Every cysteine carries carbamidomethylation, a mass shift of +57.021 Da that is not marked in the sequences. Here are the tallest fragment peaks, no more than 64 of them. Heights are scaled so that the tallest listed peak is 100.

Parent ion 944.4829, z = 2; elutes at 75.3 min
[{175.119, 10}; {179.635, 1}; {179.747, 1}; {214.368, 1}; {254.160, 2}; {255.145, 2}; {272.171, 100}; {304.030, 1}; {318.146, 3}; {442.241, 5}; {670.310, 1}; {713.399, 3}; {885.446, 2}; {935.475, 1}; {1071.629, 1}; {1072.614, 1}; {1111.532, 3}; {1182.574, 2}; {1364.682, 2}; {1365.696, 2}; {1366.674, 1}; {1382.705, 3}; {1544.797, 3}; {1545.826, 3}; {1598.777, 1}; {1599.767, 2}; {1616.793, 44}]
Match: FSTVAPELGSADAVRDPR
Conf.: 0.60
Close rivals: none of these (confidence 0.40)
Neutral mass: 1886.951 Da
Assignments:
  272.171 y2
  1616.793 b16
  175.119 y1
  442.241 int(DAVR)
  318.146 b3-H2O
  1382.705 y13
  713.399 y6
  255.145 y2-NH3
  254.160 y2-H2O
  1365.696 y13-H2O 13C
  1599.767 b16-NH3
  1364.682 y13-H2O
  935.475 precursor-H2O^2+
  1598.777 b16-H2O

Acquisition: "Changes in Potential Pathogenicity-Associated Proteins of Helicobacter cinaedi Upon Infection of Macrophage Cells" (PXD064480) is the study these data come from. This one is from Helicobacter cinaedi CCUG 18818 = ATCC BAA-847. Protein digestion was performed with trypsin. The instrument in this experiment was Q Exactive HF.